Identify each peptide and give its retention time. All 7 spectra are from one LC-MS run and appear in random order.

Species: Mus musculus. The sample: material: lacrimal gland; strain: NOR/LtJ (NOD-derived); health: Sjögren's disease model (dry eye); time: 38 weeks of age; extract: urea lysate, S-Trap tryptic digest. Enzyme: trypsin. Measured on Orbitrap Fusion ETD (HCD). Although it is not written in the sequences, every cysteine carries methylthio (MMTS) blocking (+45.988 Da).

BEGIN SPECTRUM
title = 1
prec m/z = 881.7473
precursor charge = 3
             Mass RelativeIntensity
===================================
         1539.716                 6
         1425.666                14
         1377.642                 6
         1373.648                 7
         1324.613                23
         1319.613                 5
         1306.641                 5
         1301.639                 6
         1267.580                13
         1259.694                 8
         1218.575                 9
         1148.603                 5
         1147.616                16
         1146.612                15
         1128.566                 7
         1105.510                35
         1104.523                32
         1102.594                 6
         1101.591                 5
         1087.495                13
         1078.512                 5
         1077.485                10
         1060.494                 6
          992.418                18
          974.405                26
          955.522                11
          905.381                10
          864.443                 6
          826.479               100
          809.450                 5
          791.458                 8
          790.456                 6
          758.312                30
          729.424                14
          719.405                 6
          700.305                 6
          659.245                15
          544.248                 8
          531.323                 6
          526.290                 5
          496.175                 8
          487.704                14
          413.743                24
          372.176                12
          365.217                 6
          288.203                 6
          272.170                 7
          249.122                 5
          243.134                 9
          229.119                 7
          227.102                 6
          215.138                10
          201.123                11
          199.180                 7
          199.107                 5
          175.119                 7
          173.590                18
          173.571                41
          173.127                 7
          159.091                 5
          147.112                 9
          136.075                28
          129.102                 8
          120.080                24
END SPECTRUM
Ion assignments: 175.12 y1 | 288.20 y2 | 531.32 y5 | 729.42 y7 | 365.22 y7²⁺ | 826.48 y8 | 413.74 y8²⁺ | 955.52 y9 | 1104.52 y10 | 1267.58 y11 | 1324.61 y12 | 1425.67 y13 | 496.18 b5 | 659.25 b6 | 758.31 b7 | 905.38 b8 | 992.42 b9 | 1105.51 b10 | 1218.58 b11 | 1319.61 b12 | 1539.72 b14 | 809.45 y8-NH3 | 974.41 b9-H2O | 487.70 b9-H2O²⁺ | 1087.50 b10-H2O | 544.25 b10-H2O²⁺ | 1301.64 b12-H2O | 173.13 int(SL-CO) | 199.11 int(PT) | 201.12 int(SL) | 215.14 int(LT) | 227.10 int(EP) | 120.08 imm F | 136.08 imm Y
Proposed peptide: HGGEDYVFSLLTGYCEPPTGVSLR (99%)
RT (min): 97.7

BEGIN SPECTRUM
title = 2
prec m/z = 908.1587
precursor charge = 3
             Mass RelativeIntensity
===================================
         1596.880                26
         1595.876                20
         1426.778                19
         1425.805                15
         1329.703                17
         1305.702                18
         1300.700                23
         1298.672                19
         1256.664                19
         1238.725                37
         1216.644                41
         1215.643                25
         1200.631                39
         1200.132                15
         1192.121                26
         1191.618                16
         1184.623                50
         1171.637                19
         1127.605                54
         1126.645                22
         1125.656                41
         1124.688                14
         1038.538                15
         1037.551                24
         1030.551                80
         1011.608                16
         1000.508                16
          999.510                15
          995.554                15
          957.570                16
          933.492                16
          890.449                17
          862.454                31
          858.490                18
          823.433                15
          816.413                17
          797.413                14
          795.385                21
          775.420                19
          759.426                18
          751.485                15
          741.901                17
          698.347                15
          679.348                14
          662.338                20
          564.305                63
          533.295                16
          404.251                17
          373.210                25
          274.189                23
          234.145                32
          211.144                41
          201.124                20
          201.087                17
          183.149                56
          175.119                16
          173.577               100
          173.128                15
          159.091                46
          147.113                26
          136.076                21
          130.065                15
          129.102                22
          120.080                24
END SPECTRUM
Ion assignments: 147.11 y1 | 234.15 y2 | 404.25 y4 | 533.30 y5 | 662.34 y6 | 775.42 y7 | 862.45 y8 | 933.49 y9 | 1030.55 y10 | 1127.61 y11 | 564.31 y11²⁺ | 1184.62 y12 | 1298.67 y13 | 1200.13 y22²⁺ | 1256.66 y23²⁺ | 211.14 b2 | 751.49 b7 | 1011.61 b9 | 1124.69 b10 | 1238.73 b11 | 1595.88 b14 | 129.10 y1-H2O | 1191.62 y22-NH3²⁺ | 183.15 a2 | 173.13 int(SL-CO) | 201.09 int(EA) | 201.12 int(SL) | 136.08 imm Y | 159.09 imm W | 1192.12 y22-NH3²⁺+i | 1200.63 y22²⁺+i | 1596.88 b14+i
Proposed peptide: IPIGTLRPYLNWNGPPASLEEAVSK (99%)
RT (min): 79.1

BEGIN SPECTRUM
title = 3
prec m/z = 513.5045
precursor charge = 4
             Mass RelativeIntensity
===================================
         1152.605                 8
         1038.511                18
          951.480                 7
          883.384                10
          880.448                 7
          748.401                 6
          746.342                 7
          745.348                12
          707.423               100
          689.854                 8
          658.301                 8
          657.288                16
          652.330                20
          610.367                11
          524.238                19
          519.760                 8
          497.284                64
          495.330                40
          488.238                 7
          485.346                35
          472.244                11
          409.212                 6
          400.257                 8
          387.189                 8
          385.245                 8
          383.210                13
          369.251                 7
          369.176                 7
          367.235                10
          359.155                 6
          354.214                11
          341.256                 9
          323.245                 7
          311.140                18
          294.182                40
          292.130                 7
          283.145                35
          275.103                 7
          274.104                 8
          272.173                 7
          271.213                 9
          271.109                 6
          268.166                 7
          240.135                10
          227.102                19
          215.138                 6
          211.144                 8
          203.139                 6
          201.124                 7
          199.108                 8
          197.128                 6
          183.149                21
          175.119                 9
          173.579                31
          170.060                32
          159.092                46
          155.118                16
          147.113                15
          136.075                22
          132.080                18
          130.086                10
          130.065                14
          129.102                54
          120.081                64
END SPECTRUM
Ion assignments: 147.11 y1 | 294.18 y2 | 409.21 y3 | 524.24 y4 | 652.33 y5 | 383.21 y6²⁺ | 880.45 y7 | 951.48 y8 | 1038.51 y9 | 519.76 y9²⁺ | 129.10 y1-H2O | 130.09 y1-NH3 | 745.35 y13-NH3²⁺ | 657.29 b5-NH3 | 883.38 b7-NH3 | 274.10 int(SAD) | 359.16 int(KDD) | 369.18 int(EKE-H2O) | 387.19 int(EKE) | 472.24 int(DLKD) | 488.24 int(TEKE) | 120.08 imm F | 159.09 imm W
Proposed peptide: WTEKEPEISADLKDDFK (99%)
RT (min): 55.6

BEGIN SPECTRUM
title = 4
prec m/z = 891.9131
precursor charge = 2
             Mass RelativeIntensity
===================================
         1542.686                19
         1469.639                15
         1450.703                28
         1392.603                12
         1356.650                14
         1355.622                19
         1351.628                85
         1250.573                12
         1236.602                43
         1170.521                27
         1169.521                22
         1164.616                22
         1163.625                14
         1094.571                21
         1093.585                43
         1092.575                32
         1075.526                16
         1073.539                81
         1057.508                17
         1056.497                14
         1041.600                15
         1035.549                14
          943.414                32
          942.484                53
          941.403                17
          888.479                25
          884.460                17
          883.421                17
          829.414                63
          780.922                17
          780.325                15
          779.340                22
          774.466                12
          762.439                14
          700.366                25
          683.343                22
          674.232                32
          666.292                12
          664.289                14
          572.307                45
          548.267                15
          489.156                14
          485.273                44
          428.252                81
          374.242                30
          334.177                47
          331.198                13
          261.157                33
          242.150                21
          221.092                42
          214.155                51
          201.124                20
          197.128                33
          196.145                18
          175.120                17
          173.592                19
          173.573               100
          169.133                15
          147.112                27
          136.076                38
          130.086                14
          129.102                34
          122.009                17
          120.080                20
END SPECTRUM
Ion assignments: 147.11 y1 | 261.16 y2 | 374.24 y3 | 888.48 y8 | 1035.55 y9 | 1092.58 y10 | 1163.63 y11 | 242.15 b2 | 129.10 y1-H2O | 130.09 y1-NH3 | 489.16 b4-NH3 | 674.23 b6-NH3 | 214.16 a2 | 120.08 imm F | 1093.59 y10+i
Proposed peptide: QLCDNAGFDATNILNK (99%)
RT (min): 73.8

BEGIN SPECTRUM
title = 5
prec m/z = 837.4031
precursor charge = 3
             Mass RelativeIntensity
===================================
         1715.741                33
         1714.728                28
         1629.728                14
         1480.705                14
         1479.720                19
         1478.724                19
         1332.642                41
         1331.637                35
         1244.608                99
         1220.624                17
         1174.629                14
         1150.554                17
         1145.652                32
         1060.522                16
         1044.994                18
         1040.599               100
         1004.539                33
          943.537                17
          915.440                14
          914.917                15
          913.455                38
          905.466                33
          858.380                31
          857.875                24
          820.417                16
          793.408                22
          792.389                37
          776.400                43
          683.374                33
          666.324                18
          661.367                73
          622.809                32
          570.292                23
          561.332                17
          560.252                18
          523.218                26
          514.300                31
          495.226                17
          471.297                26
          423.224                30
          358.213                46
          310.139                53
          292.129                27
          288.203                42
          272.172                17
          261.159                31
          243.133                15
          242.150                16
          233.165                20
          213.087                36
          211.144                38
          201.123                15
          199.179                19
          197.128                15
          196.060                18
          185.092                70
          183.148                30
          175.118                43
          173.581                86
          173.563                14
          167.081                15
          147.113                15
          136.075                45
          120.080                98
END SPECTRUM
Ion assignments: 175.12 y1 | 288.20 y2 | 514.30 y4 | 661.37 y5 | 776.40 y6 | 913.46 y7 | 1060.52 y8 | 1244.61 y10 | 622.81 y10²⁺ | 1331.64 y11 | 666.32 y11²⁺ | 1478.72 y12 | 1714.73 y14 | 857.88 y14²⁺ | 213.09 b2 | 310.14 b3 | 423.22 b4 | 570.29 b5 | 683.37 b6 | 292.13 b3-H2O | 185.09 a2 | 183.15 int(PL-CO) | 201.12 int(IS) | 211.14 int(PL) | 233.17 int(LF-CO) | 243.13 int(EL) | 261.16 int(LF) | 358.21 int(PLF) | 471.30 int(PLFL) | 120.08 imm F | 858.38 y14²⁺+i | 1332.64 y11+i | 1479.72 y12+i | 1715.74 y14+i
Proposed peptide: DPPLFLISCFSPSFHDFPELR (99%)
RT (min): 106.9

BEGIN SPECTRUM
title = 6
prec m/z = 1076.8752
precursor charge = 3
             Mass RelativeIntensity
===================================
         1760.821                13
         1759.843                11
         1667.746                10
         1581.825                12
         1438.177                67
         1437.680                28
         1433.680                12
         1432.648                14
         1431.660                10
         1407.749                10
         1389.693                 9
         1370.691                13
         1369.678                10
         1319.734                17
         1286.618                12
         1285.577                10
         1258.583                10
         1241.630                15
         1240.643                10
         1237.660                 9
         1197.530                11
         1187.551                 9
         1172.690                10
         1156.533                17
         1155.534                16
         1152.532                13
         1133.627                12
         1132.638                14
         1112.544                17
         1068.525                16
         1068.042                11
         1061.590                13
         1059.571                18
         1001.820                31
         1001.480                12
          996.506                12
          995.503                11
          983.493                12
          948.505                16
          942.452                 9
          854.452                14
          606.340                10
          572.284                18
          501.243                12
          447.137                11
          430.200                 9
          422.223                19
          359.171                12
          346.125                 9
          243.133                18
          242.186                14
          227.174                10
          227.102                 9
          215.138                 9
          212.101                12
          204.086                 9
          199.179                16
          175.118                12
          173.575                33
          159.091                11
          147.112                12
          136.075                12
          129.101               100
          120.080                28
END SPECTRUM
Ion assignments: 147.11 y1 | 422.22 y4 | 606.34 y6 | 854.45 y8 | 983.49 y9 | 1112.54 y10 | 1240.64 y11 | 1369.68 y12 | 1759.84 y16 | 1187.55 y21²⁺ | 1258.58 y23²⁺ | 1437.68 y26²⁺ | 1001.48 y27³⁺ | 227.17 b2 | 1370.69 b12 | 129.10 y1-H2O | 199.18 a2 | 359.17 int(PNF) | 501.24 int(PNFAA) | 572.28 int(PNFAAA) | 120.08 imm F | 159.09 imm W | 1001.82 y27³⁺+i | 1438.18 y26²⁺+i
Proposed peptide: ILKPNFAAAWEEVGDAFEKEETFALSSTK (99%)
RT (min): 96.4

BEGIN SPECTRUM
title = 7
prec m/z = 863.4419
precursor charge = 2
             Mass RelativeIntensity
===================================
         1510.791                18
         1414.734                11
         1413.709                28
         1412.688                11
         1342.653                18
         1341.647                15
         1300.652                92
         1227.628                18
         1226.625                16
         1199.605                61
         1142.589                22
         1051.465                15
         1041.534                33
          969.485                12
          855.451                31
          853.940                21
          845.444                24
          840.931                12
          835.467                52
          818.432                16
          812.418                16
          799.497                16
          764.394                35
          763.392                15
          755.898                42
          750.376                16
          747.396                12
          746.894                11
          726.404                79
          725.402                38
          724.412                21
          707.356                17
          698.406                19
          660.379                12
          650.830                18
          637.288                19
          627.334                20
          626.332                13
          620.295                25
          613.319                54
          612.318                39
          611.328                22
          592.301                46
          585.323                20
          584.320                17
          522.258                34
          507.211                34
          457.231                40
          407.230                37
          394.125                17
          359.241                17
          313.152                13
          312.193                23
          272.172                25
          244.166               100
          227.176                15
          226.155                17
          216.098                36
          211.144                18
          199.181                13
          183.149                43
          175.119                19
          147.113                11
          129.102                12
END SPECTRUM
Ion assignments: 175.12 y1 | 359.24 y3 | 611.33 y5 | 724.41 y6 | 855.45 y7 | 1041.53 y8 | 1142.59 y9 | 1199.61 y10 | 1300.65 y11 | 650.83 y11²⁺ | 1510.79 y13 | 755.90 y13²⁺ | 216.10 b2 | 313.15 b3 | 746.89 y13-H2O²⁺ | 312.19 int(PIT) | 747.40 y13-H2O²⁺+i
Proposed peptide: TNPITGTWMLHDAIR (99%)
RT (min): 61.9